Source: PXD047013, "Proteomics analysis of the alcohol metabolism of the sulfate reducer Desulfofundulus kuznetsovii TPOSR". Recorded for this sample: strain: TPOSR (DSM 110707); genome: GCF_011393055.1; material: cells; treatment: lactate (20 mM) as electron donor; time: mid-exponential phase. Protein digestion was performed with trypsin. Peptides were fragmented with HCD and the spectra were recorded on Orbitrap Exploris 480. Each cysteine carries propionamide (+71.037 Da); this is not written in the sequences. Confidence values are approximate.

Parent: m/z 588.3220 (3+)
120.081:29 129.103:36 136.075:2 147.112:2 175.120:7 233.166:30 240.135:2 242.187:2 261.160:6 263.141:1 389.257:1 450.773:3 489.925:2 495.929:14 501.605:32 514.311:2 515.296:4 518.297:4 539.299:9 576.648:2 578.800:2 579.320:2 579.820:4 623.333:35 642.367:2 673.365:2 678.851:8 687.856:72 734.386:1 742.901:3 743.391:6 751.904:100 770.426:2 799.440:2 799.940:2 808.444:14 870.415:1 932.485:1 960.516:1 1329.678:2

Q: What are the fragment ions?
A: 175.120 y1 +R | 450.773 y7^2 | 515.296 y8^2 +E | 579.820 y9^2 +E | 623.333 y10^2 +S | 687.856 y11^2 +E | 751.904 y12^2 +K | 501.605 y12^3 | 808.444 y13^2 +L | 539.299 y13^3 | 261.160 b2 +FL | 389.257 b3 +K | 518.297 b4 +E | 514.311 y4-NH3 | 642.367 y5-NH3 | 770.426 y6-NH3 | 678.851 y11-H2O^2 | 742.901 y12-H2O^2 | 743.391 y12-NH3^2 | 799.440 y13-H2O^2 | 799.940 y13-NH3^2 | 233.166 a2 | 242.187 int LK | 120.081 imm(F)

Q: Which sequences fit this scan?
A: {"FLKESEELQQSLRR": "99%"}